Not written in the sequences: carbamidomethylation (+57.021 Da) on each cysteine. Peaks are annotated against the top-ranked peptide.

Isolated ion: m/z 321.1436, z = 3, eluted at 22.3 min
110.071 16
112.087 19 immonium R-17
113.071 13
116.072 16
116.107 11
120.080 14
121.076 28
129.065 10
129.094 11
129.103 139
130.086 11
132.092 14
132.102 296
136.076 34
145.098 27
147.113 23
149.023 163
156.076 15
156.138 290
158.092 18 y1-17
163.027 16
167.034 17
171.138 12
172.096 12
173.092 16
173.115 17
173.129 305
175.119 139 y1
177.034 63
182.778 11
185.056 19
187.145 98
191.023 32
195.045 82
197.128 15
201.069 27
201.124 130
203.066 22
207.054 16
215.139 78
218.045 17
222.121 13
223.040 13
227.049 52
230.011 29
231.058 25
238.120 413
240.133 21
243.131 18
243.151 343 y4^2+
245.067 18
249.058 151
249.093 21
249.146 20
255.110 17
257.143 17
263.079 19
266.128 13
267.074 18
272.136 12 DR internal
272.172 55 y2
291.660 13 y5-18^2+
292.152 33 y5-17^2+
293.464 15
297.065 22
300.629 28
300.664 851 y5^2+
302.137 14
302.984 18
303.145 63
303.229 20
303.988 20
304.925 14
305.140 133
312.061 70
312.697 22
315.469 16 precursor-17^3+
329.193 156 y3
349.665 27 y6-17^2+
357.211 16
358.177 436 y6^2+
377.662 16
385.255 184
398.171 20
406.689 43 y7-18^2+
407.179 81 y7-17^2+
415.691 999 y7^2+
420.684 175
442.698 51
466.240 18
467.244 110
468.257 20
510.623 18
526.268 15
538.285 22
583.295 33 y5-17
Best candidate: MDDDRGPR
Conf.: confident
Modifications: none
Bonds covered: 7 of 7
Protein match: Eukaryotic translation initiation factor 3 subunit A (EIF3A, Q14152)
Neutral mass: 960.409 Da
Residues whose order the peaks leave open: none

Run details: The origin of the sample is Homo sapiens. Dissociation method: HCD.